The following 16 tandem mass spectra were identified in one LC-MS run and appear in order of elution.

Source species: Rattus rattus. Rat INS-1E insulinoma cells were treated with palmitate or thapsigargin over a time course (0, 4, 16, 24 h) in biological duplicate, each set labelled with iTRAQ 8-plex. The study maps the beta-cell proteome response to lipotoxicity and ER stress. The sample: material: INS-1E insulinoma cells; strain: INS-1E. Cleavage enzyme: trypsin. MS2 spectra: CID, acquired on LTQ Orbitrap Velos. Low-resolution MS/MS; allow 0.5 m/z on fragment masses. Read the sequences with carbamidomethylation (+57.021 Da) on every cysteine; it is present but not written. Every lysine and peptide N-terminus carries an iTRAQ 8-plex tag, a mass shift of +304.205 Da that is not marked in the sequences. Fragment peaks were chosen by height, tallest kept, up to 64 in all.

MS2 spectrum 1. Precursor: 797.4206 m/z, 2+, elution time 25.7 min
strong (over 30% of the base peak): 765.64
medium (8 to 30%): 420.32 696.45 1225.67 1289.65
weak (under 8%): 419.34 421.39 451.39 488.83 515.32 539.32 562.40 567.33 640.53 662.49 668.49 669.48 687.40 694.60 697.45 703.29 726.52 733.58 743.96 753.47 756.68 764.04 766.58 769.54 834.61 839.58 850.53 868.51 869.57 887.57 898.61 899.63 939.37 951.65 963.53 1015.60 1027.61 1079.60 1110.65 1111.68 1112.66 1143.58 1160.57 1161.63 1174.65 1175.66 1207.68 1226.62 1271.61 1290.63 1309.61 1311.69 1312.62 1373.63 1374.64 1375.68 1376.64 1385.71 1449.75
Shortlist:
1) DFETAM[Oxidation]QK [near certain]
PTMs: oxidation on M6
Ions assigned:
- b1, 420.32
- b1+i, 421.39
- y1, 451.39
- b2, 567.33
- b3, 696.45
- b3+i, 697.45
- y3, 726.52
- b5, 868.51
- y5, 898.61
- y5+i, 899.63
- y6, 1027.61
- b7, 1143.58
- y7, 1174.65
- y7+i, 1175.66

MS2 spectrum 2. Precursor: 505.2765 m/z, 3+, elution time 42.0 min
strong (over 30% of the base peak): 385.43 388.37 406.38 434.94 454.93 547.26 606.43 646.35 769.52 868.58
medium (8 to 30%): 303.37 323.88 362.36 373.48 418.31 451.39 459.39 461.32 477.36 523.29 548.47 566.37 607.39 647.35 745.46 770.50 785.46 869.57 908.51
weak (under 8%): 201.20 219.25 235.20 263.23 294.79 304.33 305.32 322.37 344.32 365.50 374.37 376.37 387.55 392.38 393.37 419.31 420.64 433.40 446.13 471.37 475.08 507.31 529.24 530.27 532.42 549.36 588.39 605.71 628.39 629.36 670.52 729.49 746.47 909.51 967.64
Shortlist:
1) TTVYVVEDQR [near certain]
PTMs: only the fixed ones
Ions assigned:
- y2, 303.37
- y5(2+), 323.88
- y6(2+), 373.48
- b4(2+), 385.43
- b1, 406.38
- y3, 418.31
- y3+i, 419.31
- b5(2+), 434.94
- y7(2+), 454.93
- b2, 507.31
- y4-NH3, 530.27
- y4, 547.26
- b3-H2O, 588.39
- b3 or b8(2+), 606.43
- y5-H2O, 628.39
- y5-NH3, 629.36
- y5, 646.35
- y5+i, 647.35
- b9(2+), 670.52
- y6, 745.46
- y6+i, 746.47
- b4, 769.52
- b4+i, 770.50
- b5, 868.58
- b5+i, 869.57
- y7, 908.51
- y7+i, 909.51
- b6, 967.64

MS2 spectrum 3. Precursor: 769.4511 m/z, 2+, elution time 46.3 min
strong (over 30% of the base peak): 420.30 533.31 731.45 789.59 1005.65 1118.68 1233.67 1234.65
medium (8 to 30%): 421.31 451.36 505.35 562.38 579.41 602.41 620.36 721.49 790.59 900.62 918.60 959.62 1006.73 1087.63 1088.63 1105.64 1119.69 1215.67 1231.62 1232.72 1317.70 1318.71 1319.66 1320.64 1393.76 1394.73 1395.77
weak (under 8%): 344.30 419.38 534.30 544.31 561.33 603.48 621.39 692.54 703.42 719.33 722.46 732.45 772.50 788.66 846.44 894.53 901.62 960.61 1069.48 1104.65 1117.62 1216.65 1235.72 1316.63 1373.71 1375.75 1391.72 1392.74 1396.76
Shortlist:
1) DLSEPLQK [near certain]
PTMs: only the fixed ones
Ions assigned:
- b1, 420.30
- b1+i, 421.31
- y1, 451.36
- a2, 505.35
- b2, 533.31
- b2+i, 534.30
- y2-H2O, 561.33
- y2-NH3, 562.38
- y2, 579.41
- b3-H2O, 602.41
- b3-H2O+i, 603.48
- b3, 620.36
- b3+i, 621.39
- y3, 692.54
- a4, 721.49
- b4-H2O, 731.45
- y4-NH3, 772.50
- y4, 789.59
- y4+i, 790.59
- b5, 846.44
- y5-H2O, 900.62
- y5, 918.60
- b6, 959.62
- b6+i, 960.61
- y6, 1005.65
- y6+i, 1006.73
- b7, 1087.63
- b7+i, 1088.63
- y7, 1118.68
- y7+i, 1119.69

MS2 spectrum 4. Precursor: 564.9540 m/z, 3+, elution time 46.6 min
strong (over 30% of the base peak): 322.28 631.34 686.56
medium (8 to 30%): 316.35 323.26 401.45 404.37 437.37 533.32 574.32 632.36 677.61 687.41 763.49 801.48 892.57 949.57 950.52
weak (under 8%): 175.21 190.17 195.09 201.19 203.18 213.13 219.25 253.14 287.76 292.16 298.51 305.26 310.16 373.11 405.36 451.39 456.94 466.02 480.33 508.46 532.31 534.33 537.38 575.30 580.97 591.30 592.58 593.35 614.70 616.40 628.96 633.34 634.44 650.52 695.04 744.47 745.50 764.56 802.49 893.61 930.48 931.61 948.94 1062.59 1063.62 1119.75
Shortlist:
1) VETEEGIGHDFR [near certain]
PTMs: only the fixed ones
Ions assigned:
- y1, 175.21
- y4(2+), 287.76
- y5(2+), 316.35
- y2, 322.28
- y7(2+), 401.45
- b1, 404.37
- b1+i, 405.36
- y3, 437.37
- b2, 533.32
- b2+i, 534.33
- y4, 574.32
- y4+i, 575.30
- y10(2+), 580.97
- b3-H2O, 616.40
- b9(2+), 628.96
- y5, 631.34
- y5+i, 632.36
- b3, 634.44
- b10-H2O(2+), 677.61
- b10(2+), 686.56
- y6, 744.47
- b4, 763.49
- b4+i, 764.56
- y7, 801.48
- y7+i, 802.49
- b5, 892.57
- b5+i, 893.61
- y8, 930.48
- b6, 949.57
- b6+i, 950.52
- b7, 1062.59
- b7+i, 1063.62
- b8, 1119.75

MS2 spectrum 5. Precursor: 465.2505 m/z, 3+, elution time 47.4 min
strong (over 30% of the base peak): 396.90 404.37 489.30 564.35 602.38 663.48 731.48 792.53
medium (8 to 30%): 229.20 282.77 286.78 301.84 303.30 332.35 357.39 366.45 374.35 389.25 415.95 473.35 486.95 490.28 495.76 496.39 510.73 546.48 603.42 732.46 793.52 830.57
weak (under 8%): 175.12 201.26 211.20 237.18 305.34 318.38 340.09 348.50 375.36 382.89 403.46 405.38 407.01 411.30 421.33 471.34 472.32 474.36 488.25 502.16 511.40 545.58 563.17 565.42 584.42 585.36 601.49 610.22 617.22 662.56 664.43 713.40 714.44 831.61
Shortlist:
1) VCVELDAQR [near certain]
PTMs: only the fixed ones
Ions assigned:
- y1, 175.12
- b2(2+), 282.77
- y5(2+), 301.84
- y2, 303.30
- b3(2+), 332.35
- y6-H2O(2+) or y3-NH3, 357.39
- y6(2+), 366.45
- y3, 374.35
- y3+i, 375.36
- b4(2+), 396.90
- b1, 404.37
- b1+i, 405.38
- y7(2+), 415.95
- y4-H2O, 471.34
- y4-NH3, 472.32
- y8-H2O(2+), 486.95
- y4, 489.30
- y4+i, 490.28
- y8(2+), 495.76
- b6(2+), 510.73
- b7(2+) or b2-H2O, 546.48
- b2, 564.35
- b2+i, 565.42
- y5-H2O, 584.42
- y5-NH3, 585.36
- y5, 602.38
- y5+i, 603.42
- b3, 663.48
- b3+i, 664.43
- y6, 731.48
- y6+i, 732.46
- b4, 792.53
- b4+i, 793.52
- y7, 830.57
- y7+i, 831.61

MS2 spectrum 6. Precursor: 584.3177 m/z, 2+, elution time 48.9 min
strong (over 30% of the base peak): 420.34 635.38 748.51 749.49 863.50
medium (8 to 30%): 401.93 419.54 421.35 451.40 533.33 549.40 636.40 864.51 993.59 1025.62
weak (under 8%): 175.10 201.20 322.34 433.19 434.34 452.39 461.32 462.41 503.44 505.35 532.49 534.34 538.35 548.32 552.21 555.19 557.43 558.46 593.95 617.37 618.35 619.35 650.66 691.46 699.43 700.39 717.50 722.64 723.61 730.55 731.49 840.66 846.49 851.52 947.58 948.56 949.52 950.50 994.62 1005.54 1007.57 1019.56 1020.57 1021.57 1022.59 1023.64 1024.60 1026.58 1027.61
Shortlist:
1) DIPSFER [near certain]
PTMs: only the fixed ones
Ions assigned:
- y1, 175.10
- b1, 420.34
- b1+i, 421.35
- y3-NH3, 434.34
- y3, 451.40
- y3+i, 452.39
- a2, 505.35
- b2, 533.33
- b2+i, 534.34
- y4, 538.35
- y5-H2O, 617.37
- y5-NH3, 618.35
- y5-NH3+i, 619.35
- y5, 635.38
- y5+i, 636.40
- b4-H2O, 699.43
- b4, 717.50
- y6, 748.51
- y6+i, 749.49
- b5-H2O, 846.49
- b6, 993.59
- b6+i, 994.62

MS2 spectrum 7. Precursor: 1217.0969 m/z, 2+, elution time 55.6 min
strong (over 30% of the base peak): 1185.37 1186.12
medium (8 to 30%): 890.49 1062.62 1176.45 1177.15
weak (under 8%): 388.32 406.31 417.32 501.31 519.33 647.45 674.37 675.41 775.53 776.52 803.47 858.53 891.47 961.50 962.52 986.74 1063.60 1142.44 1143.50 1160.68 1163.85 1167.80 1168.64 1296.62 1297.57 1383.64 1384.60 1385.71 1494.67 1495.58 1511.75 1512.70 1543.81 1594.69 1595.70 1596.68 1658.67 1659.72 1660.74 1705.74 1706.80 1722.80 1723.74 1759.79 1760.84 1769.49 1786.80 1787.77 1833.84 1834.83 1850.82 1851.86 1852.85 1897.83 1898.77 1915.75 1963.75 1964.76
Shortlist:
1) TIQQM[Oxidation]QSSFTASEQELER [near certain]
PTMs: oxidation on M5
Ions assigned:
- b1, 406.31
- y3, 417.32
- b2-H2O, 501.31
- b2, 519.33
- b3, 647.45
- y5, 674.37
- y5+i, 675.41
- b4, 775.53
- b4+i, 776.52
- y6, 803.47
- y7, 890.49
- y7+i, 891.47
- y8, 961.50
- y8+i, 962.52
- y9, 1062.62
- y9+i, 1063.60
- y11, 1296.62
- y11+i, 1297.57
- y12, 1383.64
- y12+i, 1384.60
- y13-NH3, 1494.67
- y13-NH3+i, 1495.58
- y13, 1511.75
- y13+i, 1512.70
- b11, 1543.81
- b13, 1759.79
- b13+i, 1760.84
- y15, 1786.80
- y15+i, 1787.77
- y16-NH3, 1897.83
- y16-NH3+i, 1898.77

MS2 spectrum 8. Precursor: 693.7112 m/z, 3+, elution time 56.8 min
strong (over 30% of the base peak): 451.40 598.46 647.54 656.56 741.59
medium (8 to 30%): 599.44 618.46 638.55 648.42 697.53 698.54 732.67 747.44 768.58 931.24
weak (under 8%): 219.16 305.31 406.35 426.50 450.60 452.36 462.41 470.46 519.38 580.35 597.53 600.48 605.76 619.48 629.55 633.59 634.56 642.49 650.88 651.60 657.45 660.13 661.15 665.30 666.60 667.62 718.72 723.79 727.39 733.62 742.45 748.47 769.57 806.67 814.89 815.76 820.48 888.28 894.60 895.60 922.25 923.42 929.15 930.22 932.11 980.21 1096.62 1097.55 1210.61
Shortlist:
1) TLVEM[Oxidation]SDNTAVFK [near certain]
PTMs: oxidation on M5
Ions assigned:
- b1, 406.35
- y1, 451.40
- y1+i, 452.36
- b2, 519.38
- y2, 598.46
- y2+i, 599.44
- b3, 618.46
- b3+i, 619.48
- b9-H2O(2+), 647.54
- b9(2+), 656.56
- y3, 697.53
- y3+i, 698.54
- b11-H2O(2+), 732.67
- b11(2+), 741.59
- b4, 747.44
- b4+i, 748.47
- y4, 768.58
- y4+i, 769.57
- b5, 894.60
- b5+i, 895.60
- b7, 1096.62
- b7+i, 1097.55
- b8, 1210.61

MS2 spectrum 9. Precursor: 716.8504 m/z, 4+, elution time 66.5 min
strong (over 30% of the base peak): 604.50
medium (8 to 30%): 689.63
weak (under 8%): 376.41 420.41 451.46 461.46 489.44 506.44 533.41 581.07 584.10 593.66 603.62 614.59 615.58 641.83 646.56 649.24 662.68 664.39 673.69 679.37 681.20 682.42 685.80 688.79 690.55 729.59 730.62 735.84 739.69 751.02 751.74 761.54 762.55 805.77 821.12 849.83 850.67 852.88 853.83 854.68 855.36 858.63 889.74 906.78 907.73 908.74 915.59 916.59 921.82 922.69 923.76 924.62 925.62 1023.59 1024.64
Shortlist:
1) DLIDYVHYM[Oxidation]VENHGEDYK [very likely]
PTMs: oxidation on M9
Ions assigned:
- b1, 420.41
- y1, 451.46
- b7(2+), 581.07
- y2, 614.59
- y2+i, 615.58
- y9-NH3(2+), 689.63
- y3, 729.59
- b4, 761.54
- y5, 915.59
- y5+i, 916.59
- b5, 924.62
- b5+i, 925.62
- b6, 1023.59
- b6+i, 1024.64

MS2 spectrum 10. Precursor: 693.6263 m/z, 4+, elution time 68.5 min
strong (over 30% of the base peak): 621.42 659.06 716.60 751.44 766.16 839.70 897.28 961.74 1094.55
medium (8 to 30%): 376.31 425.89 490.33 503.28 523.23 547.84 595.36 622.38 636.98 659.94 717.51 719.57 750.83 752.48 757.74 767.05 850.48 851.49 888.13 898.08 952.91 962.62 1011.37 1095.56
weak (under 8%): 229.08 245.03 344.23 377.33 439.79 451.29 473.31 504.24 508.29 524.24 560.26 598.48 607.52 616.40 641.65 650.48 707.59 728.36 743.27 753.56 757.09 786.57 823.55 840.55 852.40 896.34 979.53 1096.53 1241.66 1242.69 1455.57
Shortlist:
1) AM[Oxidation]VEVEDFVDPNGKISLQR [near certain]
PTMs: oxidation on M2
Ions assigned:
- b1, 376.31
- b1+i, 377.33
- b5(2+), 425.89
- b6(2+), 490.33
- y4, 503.28
- y4+i, 504.24
- b2, 523.23
- b2+i, 524.24
- b7(2+), 547.84
- y5, 616.40
- b8(2+), 621.42
- y9(2+), 659.06
- y10-H2O(2+), 707.59
- y10(2+), 716.60
- b10-H2O(2+), 719.57
- b10(2+), 728.36
- b4, 751.44
- b4+i, 752.48
- y11-H2O(2+), 757.09
- y11(2+), 766.16
- y12(2+), 839.70
- b5, 850.48
- b5+i, 851.49
- y13-H2O(2+), 888.13
- y13(2+), 897.28
- y14(2+), 961.74
- b6, 979.53
- y15(2+), 1011.37
- b7, 1094.55
- b7+i, 1095.56
- b8, 1241.66
- b8+i, 1242.69
- b10, 1455.57

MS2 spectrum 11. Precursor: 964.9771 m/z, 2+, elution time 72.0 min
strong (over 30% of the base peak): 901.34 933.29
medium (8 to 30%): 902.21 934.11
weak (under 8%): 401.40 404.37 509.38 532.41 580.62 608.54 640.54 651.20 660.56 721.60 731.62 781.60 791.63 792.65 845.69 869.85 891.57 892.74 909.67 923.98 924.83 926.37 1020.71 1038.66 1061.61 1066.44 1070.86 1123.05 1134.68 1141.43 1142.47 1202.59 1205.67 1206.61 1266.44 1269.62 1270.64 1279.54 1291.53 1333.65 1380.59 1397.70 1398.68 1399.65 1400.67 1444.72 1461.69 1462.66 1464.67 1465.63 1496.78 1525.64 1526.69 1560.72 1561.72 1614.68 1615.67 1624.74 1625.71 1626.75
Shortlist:
1) VQQACEM[Oxidation]VM[Oxidation]DILR [very likely]
PTMs: oxidation on M7 and oxidation on M9
Ions assigned:
- y3, 401.40
- b1, 404.37
- b2, 532.41
- b3, 660.56
- b4, 731.62
- y10, 1269.62
- y10+i, 1270.64
- y11, 1397.70
- y11+i, 1398.68
- y12, 1525.64
- y12+i, 1526.69
- b11-NH3, 1624.74
- b11-NH3+i, 1625.71

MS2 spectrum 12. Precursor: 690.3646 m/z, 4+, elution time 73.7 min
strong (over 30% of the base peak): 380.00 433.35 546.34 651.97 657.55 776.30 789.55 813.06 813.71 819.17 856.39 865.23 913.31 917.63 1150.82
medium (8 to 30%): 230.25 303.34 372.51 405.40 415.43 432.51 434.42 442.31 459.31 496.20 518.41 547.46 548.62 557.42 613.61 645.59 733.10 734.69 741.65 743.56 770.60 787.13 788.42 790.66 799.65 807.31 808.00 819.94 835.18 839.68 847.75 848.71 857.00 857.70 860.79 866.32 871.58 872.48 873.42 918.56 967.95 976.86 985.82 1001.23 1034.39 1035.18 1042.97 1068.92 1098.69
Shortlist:
1) QIQDQLNELEERAEALDRQR [near certain]
PTMs: only the fixed ones
Ions assigned:
- y3(2+), 230.25
- y2, 303.34
- y6(2+), 380.00
- a1, 405.40
- b1, 433.35
- b1+i, 434.42
- y3-NH3, 442.31
- y3, 459.31
- a2, 518.41
- b2, 546.34
- b2+i, 547.46
- y16(3+) or b3-NH3, 657.55
- y12(2+), 743.56
- y19(3+), 776.30
- b4, 789.55
- b4+i, 790.66
- y13(2+), 808.00
- y14(2+), 865.23
- b5, 917.63
- b5+i, 918.56
- y16(2+), 985.82
- b14(2+), 1001.23
- y17(2+), 1042.97
- b17(2+), 1150.82

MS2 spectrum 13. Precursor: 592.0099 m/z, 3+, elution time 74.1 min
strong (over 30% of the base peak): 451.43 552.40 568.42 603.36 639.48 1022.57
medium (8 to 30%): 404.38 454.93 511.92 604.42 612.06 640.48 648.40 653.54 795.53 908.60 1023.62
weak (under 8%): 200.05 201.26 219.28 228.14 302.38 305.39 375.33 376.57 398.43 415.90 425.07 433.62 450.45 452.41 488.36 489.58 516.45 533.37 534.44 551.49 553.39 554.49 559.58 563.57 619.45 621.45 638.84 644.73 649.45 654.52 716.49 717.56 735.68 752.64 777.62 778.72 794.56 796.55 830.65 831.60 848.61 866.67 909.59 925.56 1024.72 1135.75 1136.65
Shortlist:
1) VEDFLNLSTK [near certain]
PTMs: only the fixed ones
Ions assigned:
- b1, 404.38
- y1, 451.43
- y1+i, 452.41
- b5(2+), 454.93
- b6(2+), 511.92
- b2, 533.37
- y2, 552.40
- y2+i, 553.39
- b7(2+), 568.42
- b8(2+), 612.06
- y3, 639.48
- y3+i, 640.48
- b3, 648.40
- b3+i, 649.45
- b9-H2O(2+), 653.54
- y4, 752.64
- b4, 795.53
- b4+i, 796.55
- y5, 866.67
- b5, 908.60
- b5+i, 909.59
- b6, 1022.57
- b6+i, 1023.62
- b7, 1135.75
- b7+i, 1136.65

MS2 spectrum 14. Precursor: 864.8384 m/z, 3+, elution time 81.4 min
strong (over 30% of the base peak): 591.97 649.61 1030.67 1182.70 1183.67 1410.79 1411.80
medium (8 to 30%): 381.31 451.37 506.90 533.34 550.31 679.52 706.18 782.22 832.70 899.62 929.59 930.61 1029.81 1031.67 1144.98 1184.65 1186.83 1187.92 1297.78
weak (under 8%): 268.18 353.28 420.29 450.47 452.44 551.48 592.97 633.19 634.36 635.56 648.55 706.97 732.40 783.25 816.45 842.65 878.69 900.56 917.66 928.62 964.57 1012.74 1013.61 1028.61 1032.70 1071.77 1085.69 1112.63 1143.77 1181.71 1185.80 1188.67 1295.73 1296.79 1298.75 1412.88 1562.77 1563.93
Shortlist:
1) DIPSVTIPGLIPGVSYEVK [near certain]
PTMs: only the fixed ones
Ions assigned:
- b1, 420.29
- y1, 451.37
- y1+i, 452.44
- b2, 533.34
- y2, 550.31
- y2+i, 551.48
- y8(2+), 591.97
- y9(2+), 648.55
- b10(2+), 649.61
- y3, 679.52
- b11(2+), 706.18
- y12(2+), 782.22
- b5, 816.45
- b14(2+), 832.70
- y4, 842.65
- b6-H2O, 899.62
- b6-H2O+i, 900.56
- b6, 917.66
- y5, 929.59
- y5+i, 930.61
- y6, 1028.61
- b7 or y17(2+), 1030.67
- b18(2+), 1071.77
- y7, 1085.69
- y8, 1182.70
- y8+i, 1183.67
- y9, 1295.73
- b10, 1297.78
- b10+i, 1298.75
- b11, 1410.79
- b11+i, 1411.80

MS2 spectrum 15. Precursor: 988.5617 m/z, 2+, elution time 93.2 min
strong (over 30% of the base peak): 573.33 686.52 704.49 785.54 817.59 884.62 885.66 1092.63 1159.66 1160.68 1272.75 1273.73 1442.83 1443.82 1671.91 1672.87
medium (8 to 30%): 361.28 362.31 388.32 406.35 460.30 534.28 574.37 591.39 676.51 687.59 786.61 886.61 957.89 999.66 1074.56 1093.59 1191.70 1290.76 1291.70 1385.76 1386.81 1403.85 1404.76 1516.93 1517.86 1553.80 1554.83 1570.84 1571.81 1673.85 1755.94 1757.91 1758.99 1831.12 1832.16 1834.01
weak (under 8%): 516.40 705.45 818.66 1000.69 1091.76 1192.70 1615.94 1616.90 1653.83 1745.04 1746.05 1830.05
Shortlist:
1) TQGLLCDVVILVEGR [near certain]
PTMs: only the fixed ones
Ions assigned:
- y3, 361.28
- b1, 406.35
- y4, 460.30
- b2-H2O, 516.40
- b2, 534.28
- y5, 573.33
- b3, 591.39
- a4, 676.51
- y6, 686.52
- y6+i, 687.59
- b4, 704.49
- b4+i, 705.45
- y7, 785.54
- y7+i, 786.61
- b5, 817.59
- b5+i, 818.66
- y8, 884.62
- y8+i, 885.66
- y9, 999.66
- y9+i, 1000.69
- b7-H2O, 1074.56
- b7, 1092.63
- b7+i, 1093.59
- y10, 1159.66
- y10+i, 1160.68
- b8, 1191.70
- b8+i, 1192.70
- y11, 1272.75
- y11+i, 1273.73
- b9, 1290.76
- b9+i, 1291.70
- y12, 1385.76
- b10, 1403.85
- b10+i, 1404.76
- y13, 1442.83
- y13+i, 1443.82
- b11, 1516.93
- b11+i, 1517.86
- y14-NH3, 1553.80
- y14-NH3+i, 1554.83
- y14, 1570.84
- y14+i, 1571.81
- b12, 1615.94
- b12+i, 1616.90
- b13, 1745.04
- b13+i, 1746.05

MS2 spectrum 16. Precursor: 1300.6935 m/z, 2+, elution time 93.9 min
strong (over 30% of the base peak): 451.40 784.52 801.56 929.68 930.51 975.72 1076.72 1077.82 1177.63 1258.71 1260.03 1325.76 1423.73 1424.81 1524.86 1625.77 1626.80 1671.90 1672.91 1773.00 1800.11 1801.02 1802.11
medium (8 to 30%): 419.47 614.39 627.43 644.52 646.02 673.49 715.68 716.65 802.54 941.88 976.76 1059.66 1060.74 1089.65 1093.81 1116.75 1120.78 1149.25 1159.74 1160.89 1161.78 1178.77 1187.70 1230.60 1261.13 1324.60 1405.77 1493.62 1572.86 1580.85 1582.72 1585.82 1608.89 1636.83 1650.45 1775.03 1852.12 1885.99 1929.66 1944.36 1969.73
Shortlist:
1) NGPVEGAFTVFSDFLTYK [near certain]
PTMs: only the fixed ones
Ions assigned:
- b1, 419.47
- y1, 451.40
- y2, 614.39
- a4, 644.52
- y3, 715.68
- b5-NH3, 784.52
- b5, 801.56
- b5+i, 802.54
- b7, 929.68
- b7+i, 930.51
- y5, 975.72
- y5+i, 976.76
- b8-NH3, 1059.66
- b8, 1076.72
- b8+i, 1077.82
- b9-H2O or y7-H2O, 1159.74
- y7 or b9, 1177.63
- b10-H2O, 1258.71
- y8, 1324.60
- b11-H2O or y9-H2O, 1405.77
- y9, 1423.73
- y10, 1524.86
- b13-NH3, 1608.89
- b13, 1625.77
- b13+i, 1626.80
- y11, 1671.90
- y11+i, 1672.91
- b14, 1773.00
- y13, 1800.11
- b15, 1885.99